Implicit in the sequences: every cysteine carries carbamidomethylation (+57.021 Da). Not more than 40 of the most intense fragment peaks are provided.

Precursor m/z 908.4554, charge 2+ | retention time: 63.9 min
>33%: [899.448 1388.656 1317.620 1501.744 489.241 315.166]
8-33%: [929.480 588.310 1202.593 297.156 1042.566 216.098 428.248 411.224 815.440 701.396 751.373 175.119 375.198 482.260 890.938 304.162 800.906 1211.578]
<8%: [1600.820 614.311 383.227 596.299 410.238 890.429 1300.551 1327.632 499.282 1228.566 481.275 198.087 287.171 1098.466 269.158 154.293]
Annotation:
175.119  y1
304.162  y2
375.198  y3
489.241  y4
588.310  y5
701.396  y6
815.440  y7
929.480  y8
1042.566  y9
1202.593  y10
1317.620  y11
1388.656  y12
1501.744  y13
751.373  y13++
1600.820  y14
800.906  y14++
216.098  b2
315.166  b3
428.248  b4
499.282  b5
614.311  b6
198.087  b2-H2O
297.156  b3-H2O
410.238  b4-H2O
411.224  b4-NH3
481.275  b5-H2O
482.260  b5-NH3
596.299  b6-H2O
1211.578  b11-NH3
287.171  a3
899.448  precursor-H2O++
Candidates, best first:
1) QSVLADCLNNIVNAER (confidence 0.99)
Calculated mass: 1814.8945 Da
Precursor error: +1.0 ppm
Intensity explained: 93%
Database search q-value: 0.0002
Protein match: Small ribosomal subunit protein uS8A (rps2201, P0CT58)
Position in protein: 4-19
Organism: Schizosaccharomyces pombe
Measured neutral mass: 1814.896 Da
Residues the ladder does not order: Q1-S2

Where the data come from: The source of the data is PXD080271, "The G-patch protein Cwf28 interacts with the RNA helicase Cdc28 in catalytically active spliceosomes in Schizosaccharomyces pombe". Species: Schizosaccharomyces pombe. The sample: strain: h- cwf28-TAP::KanMX4; genotype: Cwf28 C-terminally TAP-tagged; material: tandem affinity purification eluate from cells; treatment: bait: Cwf28-TAP; medium: YE + 5S, 32 °C; extract: tandem affinity purification, tryptic digest. Protease used: trypsin. Acquired on LTQ Orbitrap Elite with HCD.